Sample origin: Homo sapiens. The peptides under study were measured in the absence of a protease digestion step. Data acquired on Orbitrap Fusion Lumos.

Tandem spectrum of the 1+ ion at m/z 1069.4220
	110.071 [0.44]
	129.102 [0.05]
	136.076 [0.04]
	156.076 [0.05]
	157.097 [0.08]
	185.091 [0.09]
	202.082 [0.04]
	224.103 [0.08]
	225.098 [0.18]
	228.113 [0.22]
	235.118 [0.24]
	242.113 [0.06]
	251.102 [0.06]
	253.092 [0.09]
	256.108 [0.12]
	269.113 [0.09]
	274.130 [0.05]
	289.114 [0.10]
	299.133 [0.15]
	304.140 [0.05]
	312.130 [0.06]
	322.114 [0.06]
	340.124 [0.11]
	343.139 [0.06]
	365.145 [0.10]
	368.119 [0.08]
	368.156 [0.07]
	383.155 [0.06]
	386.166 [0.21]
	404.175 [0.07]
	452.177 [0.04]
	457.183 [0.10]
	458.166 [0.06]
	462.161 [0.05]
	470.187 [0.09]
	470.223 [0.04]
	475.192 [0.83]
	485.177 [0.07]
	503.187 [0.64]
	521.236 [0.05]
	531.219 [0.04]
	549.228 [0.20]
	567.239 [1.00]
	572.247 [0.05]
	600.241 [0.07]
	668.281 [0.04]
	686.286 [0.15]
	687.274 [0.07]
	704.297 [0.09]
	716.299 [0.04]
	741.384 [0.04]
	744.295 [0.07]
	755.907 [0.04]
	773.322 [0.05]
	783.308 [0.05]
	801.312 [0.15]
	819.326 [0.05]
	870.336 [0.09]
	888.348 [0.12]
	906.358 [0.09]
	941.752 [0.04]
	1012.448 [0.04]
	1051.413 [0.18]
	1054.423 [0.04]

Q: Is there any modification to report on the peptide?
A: No modification to report.

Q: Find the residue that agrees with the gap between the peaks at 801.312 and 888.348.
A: With a residue mass of 87.032, serine (S) matches the gap of 87.036.

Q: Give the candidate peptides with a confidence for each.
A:
1) YSDHPSGGSY [0.99]

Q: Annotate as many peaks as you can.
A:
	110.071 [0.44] [imm. H]
	129.102 [0.05] [none]
	136.076 [0.04] [imm. Y]
	156.076 [0.05] [none]
	157.097 [0.08] [internal-PS-28]
	185.091 [0.09] [internal-PS]
	202.082 [0.04] [internal-SGG]
	224.103 [0.08] [internal-PSG-18]
	225.098 [0.18] [internal-DH-28]
	228.113 [0.22] [none]
	235.118 [0.24] [internal-HP]
	242.113 [0.06] [internal-PSG]
	251.102 [0.06] [b2]
	253.092 [0.09] [internal-DH]
	256.108 [0.12] [none]
	269.113 [0.09] [y2]
	274.130 [0.05] [none]
	289.114 [0.10] [internal-SGGS]
	299.133 [0.15] [internal-PSGG]
	304.140 [0.05] [none]
	312.130 [0.06] [none]
	322.114 [0.06] [internal-SDH-18]
	340.124 [0.11] [internal-SDH]
	343.139 [0.06] [none]
	365.145 [0.10] [y4-18]
	368.119 [0.08] [none]
	368.156 [0.07] [none]
	383.155 [0.06] [y4]
	386.166 [0.21] [internal-PSGGS]
	404.175 [0.07] [none]
	452.177 [0.04] [y5-18]
	457.183 [0.10] [none]
	458.166 [0.06] [none]
	462.161 [0.05] [none]
	470.187 [0.09] [y5]
	470.223 [0.04] [none]
	475.192 [0.83] [a4]
	485.177 [0.07] [none]
	503.187 [0.64] [b4]
	521.236 [0.05] [none]
	531.219 [0.04] [none]
	549.228 [0.20] [y6-18]
	567.239 [1.00] [y6]
	572.247 [0.05] [a5]
	600.241 [0.07] [b5]
	668.281 [0.04] [none]
	686.286 [0.15] [y7-18]
	687.274 [0.07] [b6]
	704.297 [0.09] [y7]
	716.299 [0.04] [a7]
	741.384 [0.04] [none]
	744.295 [0.07] [b7]
	755.907 [0.04] [none]
	773.322 [0.05] [a8]
	783.308 [0.05] [b8-18]
	801.312 [0.15] [b8]
	819.326 [0.05] [y8]
	870.336 [0.09] [b9-18]
	888.348 [0.12] [b9]
	906.358 [0.09] [y9]
	941.752 [0.04] [none]
	1012.448 [0.04] [none]
	1051.413 [0.18] [precursor-18]
	1054.423 [0.04] [none]